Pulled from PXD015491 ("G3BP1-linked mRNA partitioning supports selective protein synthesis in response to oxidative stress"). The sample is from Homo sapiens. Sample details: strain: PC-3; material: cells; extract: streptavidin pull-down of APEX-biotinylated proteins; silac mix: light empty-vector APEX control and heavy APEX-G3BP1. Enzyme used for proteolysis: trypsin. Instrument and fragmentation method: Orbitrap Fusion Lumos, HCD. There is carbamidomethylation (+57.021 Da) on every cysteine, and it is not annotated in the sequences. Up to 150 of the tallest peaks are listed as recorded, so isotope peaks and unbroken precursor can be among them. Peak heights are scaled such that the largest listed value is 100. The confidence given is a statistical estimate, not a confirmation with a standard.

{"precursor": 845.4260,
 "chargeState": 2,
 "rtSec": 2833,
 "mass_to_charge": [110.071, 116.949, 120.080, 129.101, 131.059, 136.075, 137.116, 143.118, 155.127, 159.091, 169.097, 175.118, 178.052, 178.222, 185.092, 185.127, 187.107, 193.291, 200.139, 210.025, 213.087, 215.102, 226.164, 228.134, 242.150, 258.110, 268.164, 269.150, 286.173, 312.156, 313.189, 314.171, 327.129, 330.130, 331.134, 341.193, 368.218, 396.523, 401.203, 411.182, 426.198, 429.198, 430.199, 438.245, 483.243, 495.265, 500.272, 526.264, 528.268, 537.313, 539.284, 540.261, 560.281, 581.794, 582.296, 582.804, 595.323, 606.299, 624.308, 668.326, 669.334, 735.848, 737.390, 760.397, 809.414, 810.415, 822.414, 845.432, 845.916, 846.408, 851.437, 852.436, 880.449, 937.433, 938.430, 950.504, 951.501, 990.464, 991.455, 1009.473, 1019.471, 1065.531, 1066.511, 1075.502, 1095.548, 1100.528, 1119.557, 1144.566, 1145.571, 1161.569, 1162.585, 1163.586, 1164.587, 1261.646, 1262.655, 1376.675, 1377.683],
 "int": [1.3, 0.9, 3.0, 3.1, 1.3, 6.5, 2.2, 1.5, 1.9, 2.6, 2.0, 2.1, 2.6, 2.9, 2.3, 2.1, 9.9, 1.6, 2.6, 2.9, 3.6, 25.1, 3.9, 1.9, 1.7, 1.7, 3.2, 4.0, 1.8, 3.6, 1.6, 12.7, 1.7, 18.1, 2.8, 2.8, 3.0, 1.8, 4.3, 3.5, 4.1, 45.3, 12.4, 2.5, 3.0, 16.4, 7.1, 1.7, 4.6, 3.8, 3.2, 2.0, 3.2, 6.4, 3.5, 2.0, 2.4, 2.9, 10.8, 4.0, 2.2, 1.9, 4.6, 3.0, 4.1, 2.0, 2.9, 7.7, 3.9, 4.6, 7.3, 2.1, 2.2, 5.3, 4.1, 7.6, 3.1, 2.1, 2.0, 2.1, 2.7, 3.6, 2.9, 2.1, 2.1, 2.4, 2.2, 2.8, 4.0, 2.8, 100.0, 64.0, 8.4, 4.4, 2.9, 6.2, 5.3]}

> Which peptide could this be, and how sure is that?
VDVDVPDVNIEGPDAK(+8)
Probability correct: 0.99

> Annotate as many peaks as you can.
- y1, 155.127
- y2, 226.164
- y3, 341.193
- y4, 438.245
- y5, 495.265
- y6, 624.308
- y7, 737.390
- y8, 851.437
- y9, 950.504
- y10, 1065.531
- y11, 1162.585
- y11(2+), 581.794
- y12, 1261.646
- y13, 1376.675
- b2, 215.102
- b3, 314.171
- b4, 429.198
- b5, 528.268
- y1-H2O, 137.116
- y6-H2O, 606.299
- y11-H2O, 1144.566
- y11-NH3, 1145.571
- b4-H2O, 411.182
- a2, 187.107
- a3, 286.173
- a4, 401.203
- a5, 500.272
- PD-CO internal, 185.092
- NI-CO internal, 200.139
- PD internal, 213.087
- NI internal, 228.134
- DVP internal, 312.156
- DVD internal, 330.130
- PDVN internal, 426.198
- PDVNI internal, 539.284
- PDVNIE internal, 668.326
- DVD internal M+1, 331.134
- b4 M+1, 430.199
- y11(2+) M+1, 582.296
- PDVNIE internal M+1, 669.334
- y8 M+1, 852.436
- y9 M+1, 951.501
- y11 M+1, 1163.586
- y11 M+2, 1164.587
- y12 M+1, 1262.655
- y13 M+1, 1377.683